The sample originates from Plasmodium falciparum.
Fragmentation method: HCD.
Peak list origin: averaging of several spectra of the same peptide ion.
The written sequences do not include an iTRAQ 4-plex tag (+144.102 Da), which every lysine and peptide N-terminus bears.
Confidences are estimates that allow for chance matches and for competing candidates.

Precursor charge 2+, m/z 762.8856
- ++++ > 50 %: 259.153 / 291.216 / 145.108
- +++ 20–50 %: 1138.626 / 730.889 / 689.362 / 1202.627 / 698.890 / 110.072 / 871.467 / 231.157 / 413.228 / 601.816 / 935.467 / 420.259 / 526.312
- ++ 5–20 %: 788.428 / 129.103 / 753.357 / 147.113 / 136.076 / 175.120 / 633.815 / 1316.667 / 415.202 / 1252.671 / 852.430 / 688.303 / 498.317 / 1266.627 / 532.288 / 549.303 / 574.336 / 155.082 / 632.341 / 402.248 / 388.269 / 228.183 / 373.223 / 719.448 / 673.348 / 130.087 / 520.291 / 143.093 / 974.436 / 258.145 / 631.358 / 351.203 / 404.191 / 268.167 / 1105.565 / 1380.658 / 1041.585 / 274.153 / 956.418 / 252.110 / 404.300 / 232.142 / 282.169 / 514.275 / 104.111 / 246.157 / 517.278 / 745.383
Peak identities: tag ion (145.108), a1 (231.157), b1 (259.153), internal-PGI (268.167), y1 (291.216), y2-H2O (402.248), b3 (413.228), internal-PGIM[Oxidation] (415.202), y2 (420.259), a4 (498.317), internal-PGIM[Oxidation]V (514.275), b4 (526.312), y3 (549.303), y10-CH4SO²⁺ (601.816), y4-CH4SO (632.341), y10²⁺ (633.815), b5 (673.348), y5-CH4SO (689.362), parent-CH4SO²⁺ (730.889), y5 (753.357), y6-CH4SO (788.428), y6 (852.430), y7-CH4SO (935.467), y9-CH4SO (1105.565), y10-CH4SO (1202.627), y10 (1266.627)
Peptide call: NPGIM[Oxidation]VGM[Oxidation]EEK 99%
Modified residues: oxidation on M5 and oxidation on M8
Chemical formula: C58[13C]6H109N15[15N]2O21S2
Explained intensity: 58%
Protein match: Actin-1 (ACT1, Q8I4X0)
Location: 41-51
Protein's organism: Plasmodium falciparum
Residues the ladder does not order: P2-G3, G7-M8